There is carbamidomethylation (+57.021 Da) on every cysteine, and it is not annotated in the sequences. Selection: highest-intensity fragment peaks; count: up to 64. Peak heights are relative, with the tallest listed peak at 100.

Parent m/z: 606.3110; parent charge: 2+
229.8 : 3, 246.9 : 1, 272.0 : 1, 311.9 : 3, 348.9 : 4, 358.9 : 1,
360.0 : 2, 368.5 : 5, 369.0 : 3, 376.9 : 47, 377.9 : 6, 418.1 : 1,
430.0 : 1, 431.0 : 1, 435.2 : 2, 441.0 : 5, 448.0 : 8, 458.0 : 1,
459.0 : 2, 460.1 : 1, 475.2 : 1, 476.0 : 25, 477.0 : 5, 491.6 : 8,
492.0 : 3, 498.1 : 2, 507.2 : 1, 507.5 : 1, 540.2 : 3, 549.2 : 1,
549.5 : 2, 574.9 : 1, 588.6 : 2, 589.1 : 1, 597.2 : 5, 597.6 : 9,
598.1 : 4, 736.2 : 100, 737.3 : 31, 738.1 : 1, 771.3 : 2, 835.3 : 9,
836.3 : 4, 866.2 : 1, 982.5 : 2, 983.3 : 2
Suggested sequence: NDFVPVVEHR
Probability: 0.99
Modified residues: none | Formula: C54H82N16O16 | Calculated mass: 1210.6095 Da | Error: -1.7 ppm | Backbone bonds with an ion: 6 of 9 | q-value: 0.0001 | Protein: Polyketide cyclase (HLI17_25885, A0A7Y2W7Y5) | Measured neutral mass: 1210.607 Da | Order not fixed by the main ion series: N1-D2, P5-V6, H9-R10
Marked peaks:
| m/z | ion |
|---|---|
| 229.8 | b2 |
| 311.9 | y2 |
| 348.9 | a3 |
| 360.0 | b3-NH3 |
| 368.5 | y6 2+ |
| 376.9 | b3 |
| 377.9 | b3 iso1 |
| 441.0 | y3 |
| 448.0 | a4 |
| 459.0 | b4-NH3 |
| 476.0 | b4 |
| 477.0 | b4 iso1 |
| 491.6 | y8 2+ |
| 540.2 | y4 |
| 597.2 | parent-H2O 2+ |
| 736.2 | y6 |
| 737.3 | y6 iso1 |
| 771.3 | b7 |
| 835.3 | y7 |
| 836.3 | y7 iso1 |
| 982.5 | y8 |
| 983.3 | y8 iso1 |

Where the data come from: Sample species: Rhizobium cf. leguminosarum. Sample details: material: whole cell lysate; treatment: sulfoquinovose. Protease used: trypsin. Spectra were recorded on LTQ Orbitrap Elite using CID fragmentation. Fragments were measured at unit resolution, so match them within 0.5 m/z.